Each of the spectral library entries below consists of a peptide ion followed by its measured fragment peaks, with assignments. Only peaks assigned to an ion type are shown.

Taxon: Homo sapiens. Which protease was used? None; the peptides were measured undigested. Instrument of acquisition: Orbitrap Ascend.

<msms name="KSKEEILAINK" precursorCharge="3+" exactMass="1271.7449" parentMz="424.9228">
<masses>129.102 147.113 228.134 243.147 244.129 261.156 374.240 400.748 445.278 558.362 572.834 585.292 602.318 671.448 698.374 715.402</masses>
<heights>602 150 111 299 171 528 476 247 957 999 164 175 324 126 191 550</heights>
<ann>"y1-H2O" "y1" "b4-H2O++" "y2-H2O" "y2-NH3" "y2" "y3" "y7++" "y4" "y5" "y10++" "b5-NH3" "b5" "y6" "b6-NH3" "b6"</ann>
</msms>
Estimated confidence: secure